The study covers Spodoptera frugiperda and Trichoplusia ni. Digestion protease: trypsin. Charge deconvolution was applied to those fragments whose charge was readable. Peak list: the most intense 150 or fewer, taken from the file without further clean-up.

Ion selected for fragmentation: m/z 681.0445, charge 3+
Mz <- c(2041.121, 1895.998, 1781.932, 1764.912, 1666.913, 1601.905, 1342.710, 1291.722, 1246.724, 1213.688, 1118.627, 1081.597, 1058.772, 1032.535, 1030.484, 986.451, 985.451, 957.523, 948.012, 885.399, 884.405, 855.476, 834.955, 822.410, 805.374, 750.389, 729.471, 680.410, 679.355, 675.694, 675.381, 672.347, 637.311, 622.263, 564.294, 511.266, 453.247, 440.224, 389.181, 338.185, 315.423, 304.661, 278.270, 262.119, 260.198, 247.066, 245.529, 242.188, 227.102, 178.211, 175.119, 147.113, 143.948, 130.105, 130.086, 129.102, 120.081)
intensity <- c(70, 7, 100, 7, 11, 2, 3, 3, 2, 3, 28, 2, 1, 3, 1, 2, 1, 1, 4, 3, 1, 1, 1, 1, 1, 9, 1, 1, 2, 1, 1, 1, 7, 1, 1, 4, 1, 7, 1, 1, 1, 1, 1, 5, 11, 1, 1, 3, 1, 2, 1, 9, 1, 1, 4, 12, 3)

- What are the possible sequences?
  RAPDAPAAPLPRPQLDDIK, 99%

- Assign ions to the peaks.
  b17 1781.932 | precursor 2041.121 | y1-H2O 129.102 | y2 260.198 | b16 1666.913 | y1 147.113 | b8 750.389 | b17-NH3 1764.912 | b4 440.224 | b5 511.266 | y1-NH3 130.086 | b18^2 948.012 | b12 1213.688 | y11 1291.722 | y2-H2O 242.188 | y15 1601.905 | b7 679.355 | y9 1081.597 | precursor-NH3^3 675.381 | y1-H2O 13C 130.105 | b6^2 304.661

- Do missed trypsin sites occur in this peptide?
  The number of missed sites is 1: after R1.